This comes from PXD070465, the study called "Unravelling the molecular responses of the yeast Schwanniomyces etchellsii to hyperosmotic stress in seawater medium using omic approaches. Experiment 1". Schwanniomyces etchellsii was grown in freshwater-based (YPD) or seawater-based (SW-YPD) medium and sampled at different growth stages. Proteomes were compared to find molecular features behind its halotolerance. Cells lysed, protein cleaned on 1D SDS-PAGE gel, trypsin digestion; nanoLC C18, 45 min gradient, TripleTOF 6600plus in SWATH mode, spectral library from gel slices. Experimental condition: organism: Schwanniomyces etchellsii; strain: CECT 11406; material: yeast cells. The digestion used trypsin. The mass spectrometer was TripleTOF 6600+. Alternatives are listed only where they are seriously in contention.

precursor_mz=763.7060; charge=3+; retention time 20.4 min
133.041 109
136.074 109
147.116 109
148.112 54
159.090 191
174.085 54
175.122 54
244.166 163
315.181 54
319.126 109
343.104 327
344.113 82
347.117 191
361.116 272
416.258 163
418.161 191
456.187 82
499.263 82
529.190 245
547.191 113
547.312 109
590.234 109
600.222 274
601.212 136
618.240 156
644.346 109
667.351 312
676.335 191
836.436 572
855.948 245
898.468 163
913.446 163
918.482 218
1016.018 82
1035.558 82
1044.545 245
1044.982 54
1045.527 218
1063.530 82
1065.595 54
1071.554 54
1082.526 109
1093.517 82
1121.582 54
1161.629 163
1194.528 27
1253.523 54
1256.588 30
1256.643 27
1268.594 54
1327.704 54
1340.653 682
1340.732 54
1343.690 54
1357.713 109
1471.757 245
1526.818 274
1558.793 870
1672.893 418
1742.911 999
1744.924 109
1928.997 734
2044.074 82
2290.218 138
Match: EAC(cam)WAISNASSGGLTRPDQIR
Certainty: 0.90
PTMs: carbamidomethylation on C3 | Matched intensity: 49% | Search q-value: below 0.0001 | Observed mass: 2288.096 Da
Peak assignments:
- Imm-C(cam), 133.041
- Imm-W, 159.090
- y_1, 175.122
- b_3-H2O, 343.104
- internal C(cam)W, 347.117
- b_3, 361.116
- y_3, 416.258
- b_4-H2O, 529.190
- b_4, 547.191
- a_5, 590.234
- b_5-H2O, 600.222
- b_5, 618.240
- y_16²⁺, 836.436
- y_13, 1357.713
- y_14, 1471.757
- y_15, 1558.793
- y_17, 1742.911
- y_18, 1928.997